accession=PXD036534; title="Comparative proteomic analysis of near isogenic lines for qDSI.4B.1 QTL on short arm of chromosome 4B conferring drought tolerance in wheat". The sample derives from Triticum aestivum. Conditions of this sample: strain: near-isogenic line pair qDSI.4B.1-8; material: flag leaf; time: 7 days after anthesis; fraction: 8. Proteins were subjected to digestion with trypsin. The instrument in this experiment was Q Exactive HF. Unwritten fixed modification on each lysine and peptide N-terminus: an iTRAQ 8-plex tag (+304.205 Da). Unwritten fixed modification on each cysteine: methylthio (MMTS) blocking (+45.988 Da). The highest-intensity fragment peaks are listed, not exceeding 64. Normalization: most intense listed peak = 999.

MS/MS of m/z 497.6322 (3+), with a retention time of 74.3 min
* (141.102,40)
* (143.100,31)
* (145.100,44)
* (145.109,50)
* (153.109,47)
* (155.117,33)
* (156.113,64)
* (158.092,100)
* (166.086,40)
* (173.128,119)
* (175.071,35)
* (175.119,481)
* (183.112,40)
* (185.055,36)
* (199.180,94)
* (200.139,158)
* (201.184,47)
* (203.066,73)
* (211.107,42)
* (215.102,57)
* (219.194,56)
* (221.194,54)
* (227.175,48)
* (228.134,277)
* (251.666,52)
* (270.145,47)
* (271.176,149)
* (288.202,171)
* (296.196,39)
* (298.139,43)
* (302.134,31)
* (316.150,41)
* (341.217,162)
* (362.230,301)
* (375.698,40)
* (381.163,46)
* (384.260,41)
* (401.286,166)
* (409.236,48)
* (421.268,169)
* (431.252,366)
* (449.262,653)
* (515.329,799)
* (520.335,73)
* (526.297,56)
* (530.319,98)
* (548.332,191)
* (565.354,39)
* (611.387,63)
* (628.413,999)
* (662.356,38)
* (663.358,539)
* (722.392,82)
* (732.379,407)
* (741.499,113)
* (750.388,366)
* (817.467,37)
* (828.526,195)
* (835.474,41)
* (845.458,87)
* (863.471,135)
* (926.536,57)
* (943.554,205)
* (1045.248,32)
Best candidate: GSVDSLLNLLR
Conf.: 99%
Runners-up: none in contention
Mods: only the fixed ones
Elemental formula: C58[13C]7H115N18[15N]O20
Calculated monoisotopic mass: 1489.8771 Da
Mass error: -1.6 ppm
Share of listed intensity explained: 87%
Bond coverage: 10 of 10
Fragment assignments: y1 = 175.119, y2 = 288.202, y3 = 401.286, y4 = 515.329, y5 = 628.413, y6 = 741.499, y7 = 828.526, y8 = 943.554, b1 = 362.230, b2 = 449.262, b3 = 548.332, b4 = 663.358, b5 = 750.388, b6 = 863.471, y1-NH3 = 158.092, y2-NH3 = 271.176, y3-NH3 = 384.260, y5-NH3 = 611.387, y8-NH3 = 926.536, b2-H2O = 431.252, b3-H2O = 530.319, b5-H2O = 732.379, b6-H2O = 845.458, a2 = 421.268, a3 = 520.335, a5 = 722.392, a6 = 835.474, int. DS-CO = 175.071, int. DS-H2O = 185.055, int. LL-CO = 199.180, int. LN-CO = 200.139, int. DS = 203.066, int. VD = 215.102, int. LL = 227.175, int. LN = 228.134, int. DSL-H2O = 298.139, int. SVD = 302.134, int. DSL = 316.150, int. LLN = 341.217